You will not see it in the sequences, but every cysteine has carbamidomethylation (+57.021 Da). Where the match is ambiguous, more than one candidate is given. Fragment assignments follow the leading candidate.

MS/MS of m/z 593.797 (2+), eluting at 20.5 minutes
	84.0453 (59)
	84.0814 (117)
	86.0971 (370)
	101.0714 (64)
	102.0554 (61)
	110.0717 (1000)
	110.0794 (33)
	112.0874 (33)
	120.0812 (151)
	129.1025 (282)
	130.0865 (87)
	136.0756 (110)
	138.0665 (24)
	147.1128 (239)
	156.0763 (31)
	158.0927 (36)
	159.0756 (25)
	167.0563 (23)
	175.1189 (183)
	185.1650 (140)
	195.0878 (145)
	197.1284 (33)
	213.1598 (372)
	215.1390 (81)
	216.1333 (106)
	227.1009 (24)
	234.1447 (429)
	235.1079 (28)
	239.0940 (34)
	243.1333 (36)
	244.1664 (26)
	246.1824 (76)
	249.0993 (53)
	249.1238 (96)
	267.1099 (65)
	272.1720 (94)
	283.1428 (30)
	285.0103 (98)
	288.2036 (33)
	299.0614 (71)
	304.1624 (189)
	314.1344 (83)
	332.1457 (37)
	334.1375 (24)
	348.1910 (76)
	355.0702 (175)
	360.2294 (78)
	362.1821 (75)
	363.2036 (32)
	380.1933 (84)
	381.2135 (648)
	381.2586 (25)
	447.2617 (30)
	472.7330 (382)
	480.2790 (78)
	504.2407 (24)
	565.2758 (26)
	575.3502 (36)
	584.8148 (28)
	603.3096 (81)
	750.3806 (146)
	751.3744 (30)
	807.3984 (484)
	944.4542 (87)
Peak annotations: 84.05 immonium E-H2O, 86.10 immonium L/I, 102.06 immonium E, 110.07 immonium H, 112.09 immonium R-NH3, 120.08 immonium F, 158.09 y1-NH3, 175.12 y1, 195.09 internal HG, 215.14 a2, 243.13 b2, 249.10 internal EH-H2O, 267.11 internal EH, 304.16 y2, 362.18 b3-H2O, 380.19 b3, 472.73 y8²⁺, 504.24 y4, 603.31 y5, 750.38 y6, 807.40 y7, 944.45 y8
Call: LEHGFVAEER
Assignment confidence: high
Other contenders: none found
Mods: none | Theoretical neutral mass: 1185.5778 Da | Matched intensity: 48% | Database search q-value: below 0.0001 | Protein's organism: Myxococcus xanthus | Neutral mass: 1185.579 Da | Order taken from the database: L1-E2, A7-E8

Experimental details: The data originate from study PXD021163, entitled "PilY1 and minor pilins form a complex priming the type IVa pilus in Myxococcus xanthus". Sample from Myxococcus xanthus DK 1622. Sample conditions: strain: DK1622 derivative. Digested with trypsin. Spectra were acquired on Q Exactive.